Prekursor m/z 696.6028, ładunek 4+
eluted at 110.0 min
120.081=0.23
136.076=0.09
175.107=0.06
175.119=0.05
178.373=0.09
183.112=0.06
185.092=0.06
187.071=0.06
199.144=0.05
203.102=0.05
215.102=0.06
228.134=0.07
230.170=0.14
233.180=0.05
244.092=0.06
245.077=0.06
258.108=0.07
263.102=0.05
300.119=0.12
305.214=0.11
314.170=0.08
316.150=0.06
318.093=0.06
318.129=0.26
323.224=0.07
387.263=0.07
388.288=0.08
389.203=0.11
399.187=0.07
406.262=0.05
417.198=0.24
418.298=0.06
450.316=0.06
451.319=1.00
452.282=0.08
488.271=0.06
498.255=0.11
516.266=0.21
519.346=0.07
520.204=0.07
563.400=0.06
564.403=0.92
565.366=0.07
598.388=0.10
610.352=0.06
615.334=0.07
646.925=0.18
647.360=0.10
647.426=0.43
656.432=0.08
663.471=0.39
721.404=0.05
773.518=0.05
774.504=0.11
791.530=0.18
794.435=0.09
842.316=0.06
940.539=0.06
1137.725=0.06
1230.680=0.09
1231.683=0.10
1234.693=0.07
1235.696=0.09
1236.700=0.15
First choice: TTDVVVAGEFDQGSDEENVQVLK[TMTpro], probability 90%
Mods: a TMTpro tag on K23
Formula: C113[13C]7H192N28[15N]2O45
Mass error: -0.4 ppm
Share of listed intensity explained: 63%
Neutral mass: 2782.382 Da
Stretches of unproven order: A7-V19
Peak assignments: y1 = 451.319, y2 = 564.403, y3 = 663.471, y4 = 791.530, b2 = 203.102, b3 = 318.129, b4 = 417.198, b5 = 516.266, b6 = 615.334, y4-H2O = 773.518, y4-NH3 = 774.504, b2-H2O = 185.092, b3-H2O = 300.119, b4-H2O = 399.187, b5-H2O = 498.255, a2 = 175.107, a4 = 389.203, a5 = 488.271, int(GE) = 187.071, int(VV) = 199.144, int(DV) = 215.102, int(VQ) = 228.134, int(DQ) = 244.092, int(DE) = 245.077, int(AGE) = 258.108, int(FD) = 263.102, int(DVV) = 314.170, int(TDV) = 316.150, int(EFDQ) = 520.204, immonium F = 120.081, intact tag = 305.214

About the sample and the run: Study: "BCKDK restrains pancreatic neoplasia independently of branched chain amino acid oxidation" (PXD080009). This sample is of Mus musculus origin. Conditions of this sample: material: pancreas tissue; extract: phosphopeptide enrichment (Fe-NTA). The digesting enzyme was trypsin. MS2 spectra: HCD, acquired on Orbitrap Fusion Lumos.